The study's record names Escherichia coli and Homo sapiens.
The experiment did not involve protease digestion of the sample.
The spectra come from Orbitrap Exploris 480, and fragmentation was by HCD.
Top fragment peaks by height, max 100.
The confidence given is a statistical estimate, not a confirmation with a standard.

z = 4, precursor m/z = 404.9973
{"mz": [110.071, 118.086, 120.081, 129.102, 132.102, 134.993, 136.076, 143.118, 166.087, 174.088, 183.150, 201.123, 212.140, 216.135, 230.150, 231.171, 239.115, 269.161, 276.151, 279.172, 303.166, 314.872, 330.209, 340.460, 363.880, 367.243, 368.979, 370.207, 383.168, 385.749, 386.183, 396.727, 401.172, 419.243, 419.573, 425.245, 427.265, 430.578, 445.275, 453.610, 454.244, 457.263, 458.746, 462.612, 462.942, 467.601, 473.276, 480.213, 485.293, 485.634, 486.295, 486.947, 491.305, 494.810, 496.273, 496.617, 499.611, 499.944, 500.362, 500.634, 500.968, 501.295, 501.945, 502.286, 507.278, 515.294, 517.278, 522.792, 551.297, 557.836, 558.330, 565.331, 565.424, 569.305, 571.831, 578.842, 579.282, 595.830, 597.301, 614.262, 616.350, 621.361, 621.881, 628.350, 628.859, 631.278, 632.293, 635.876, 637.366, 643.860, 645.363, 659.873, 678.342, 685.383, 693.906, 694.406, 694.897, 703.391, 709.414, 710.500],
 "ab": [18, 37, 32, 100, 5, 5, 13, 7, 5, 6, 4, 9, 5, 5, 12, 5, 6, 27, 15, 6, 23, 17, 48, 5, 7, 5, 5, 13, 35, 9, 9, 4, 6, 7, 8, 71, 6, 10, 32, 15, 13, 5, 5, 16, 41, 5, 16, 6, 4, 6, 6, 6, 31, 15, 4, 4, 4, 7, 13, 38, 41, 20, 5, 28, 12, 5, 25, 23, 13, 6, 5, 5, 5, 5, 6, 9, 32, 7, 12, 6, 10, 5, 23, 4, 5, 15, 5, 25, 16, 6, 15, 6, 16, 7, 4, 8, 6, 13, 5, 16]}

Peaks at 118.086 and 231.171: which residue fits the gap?
The interval measures 113.085 and matches leucine or isoleucine (L/I), residue mass 113.084.

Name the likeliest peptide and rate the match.
- TKKFMRDPIRILV, 0.99

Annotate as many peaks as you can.
y1	118.09
F immonium	120.08
b2-H2O	212.14
b2	230.15
y2	231.17
b7+++	303.17
int. PIR	367.24
b6++	396.73
b10+++	425.25
b7++	454.24
b11+++	462.94
y8++	491.31
y4	500.36
b12+++	500.63
b12+++ M+1	500.97
y10-H2O++	621.36
b10-H2O++	628.35
b10-NH3++	628.86
b10++	637.37
b11-NH3++	685.38
b11++	693.91
y11++	694.41
y6	710.50